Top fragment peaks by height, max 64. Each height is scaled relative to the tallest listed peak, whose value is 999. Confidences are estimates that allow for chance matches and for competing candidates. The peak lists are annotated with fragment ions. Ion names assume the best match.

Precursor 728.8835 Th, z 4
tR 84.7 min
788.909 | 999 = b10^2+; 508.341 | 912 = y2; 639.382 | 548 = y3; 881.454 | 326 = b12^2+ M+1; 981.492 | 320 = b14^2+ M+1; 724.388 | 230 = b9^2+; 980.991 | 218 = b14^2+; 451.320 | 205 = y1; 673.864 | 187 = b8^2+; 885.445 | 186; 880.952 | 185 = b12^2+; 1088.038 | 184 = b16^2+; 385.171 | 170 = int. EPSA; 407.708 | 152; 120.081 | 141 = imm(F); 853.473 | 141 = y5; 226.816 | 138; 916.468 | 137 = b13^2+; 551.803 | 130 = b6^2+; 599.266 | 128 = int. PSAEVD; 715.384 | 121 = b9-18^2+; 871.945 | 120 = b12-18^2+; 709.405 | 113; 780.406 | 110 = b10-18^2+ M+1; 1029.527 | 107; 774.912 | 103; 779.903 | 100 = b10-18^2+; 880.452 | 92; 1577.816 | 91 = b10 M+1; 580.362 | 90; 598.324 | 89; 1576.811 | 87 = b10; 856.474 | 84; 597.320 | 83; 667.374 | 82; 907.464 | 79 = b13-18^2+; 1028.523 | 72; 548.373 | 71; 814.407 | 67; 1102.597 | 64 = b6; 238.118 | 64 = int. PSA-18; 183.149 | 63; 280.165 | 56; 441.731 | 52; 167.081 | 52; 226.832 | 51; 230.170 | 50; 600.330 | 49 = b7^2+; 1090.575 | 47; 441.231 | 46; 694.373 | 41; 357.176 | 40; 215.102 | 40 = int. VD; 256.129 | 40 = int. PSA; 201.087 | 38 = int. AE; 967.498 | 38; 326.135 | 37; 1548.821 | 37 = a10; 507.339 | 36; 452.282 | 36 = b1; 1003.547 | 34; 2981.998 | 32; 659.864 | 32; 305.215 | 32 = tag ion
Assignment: [TMTpro]-FRPSYFPFTEPSAEVDVMGK[TMTpro]
Reliability: almost certain
Modified residues: a TMTpro tag on the N-terminus and a TMTpro tag on K20
Elemental formula: C123[13C]14H204N26[15N]4O37S
Monoisotopic mass: 2911.5075 Da
Error: -0.9 ppm
Explained intensity: 74%
Likely interfering peptide: [TMTpro]-FSQM[Oxidation]APISFFEEK[TMTpro] [z=3] - y2 580.362, b3 667.374, y3 709.405, b4 814.407, y4 856.474, b5 885.445, y5 1003.547, y6 1090.575

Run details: Proteolytic enzyme: trypsin. What were the spectra measured on? Orbitrap Fusion Lumos.